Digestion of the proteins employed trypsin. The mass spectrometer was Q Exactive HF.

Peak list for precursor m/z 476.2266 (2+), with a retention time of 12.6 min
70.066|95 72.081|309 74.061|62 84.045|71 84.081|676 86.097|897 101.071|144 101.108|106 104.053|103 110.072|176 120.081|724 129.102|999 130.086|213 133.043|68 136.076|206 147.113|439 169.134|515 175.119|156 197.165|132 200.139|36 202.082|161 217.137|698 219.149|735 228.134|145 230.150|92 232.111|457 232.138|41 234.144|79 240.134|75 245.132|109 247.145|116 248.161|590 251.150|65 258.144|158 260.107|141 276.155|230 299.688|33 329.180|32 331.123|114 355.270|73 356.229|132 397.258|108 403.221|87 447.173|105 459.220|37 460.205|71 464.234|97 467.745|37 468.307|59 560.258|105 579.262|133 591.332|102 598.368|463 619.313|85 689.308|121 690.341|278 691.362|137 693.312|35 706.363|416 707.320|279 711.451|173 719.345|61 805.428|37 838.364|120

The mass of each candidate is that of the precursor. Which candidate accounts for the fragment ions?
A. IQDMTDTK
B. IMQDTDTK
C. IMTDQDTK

Answer: B, IMQDTDTK. The b and y ion matches total 4 for A, 7 for B and 5 for C.

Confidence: 0.99
Fragment ions: 147.113 y1; 248.161 y2; 464.234 y4; 579.262 y5; 707.320 y6; 838.364 y7; 245.132 b2; 129.102 y1-18; 130.086 y1-17; 230.150 y2-18; 689.308 y6-18; 217.137 a2; 74.061 T immonium; 84.045 Q-17 immonium; 84.081 K-17 immonium; 86.097 L/I immonium; 101.071 Q immonium; 101.108 K immonium; 104.053 M immonium
Apparently also in the isolation window: FVDGHHIK, 2+, precursor 476.75. Ions: 247.145 b2; 397.258 y3; 591.332 y5; 693.312 b6; 706.363 y6; 805.428 y7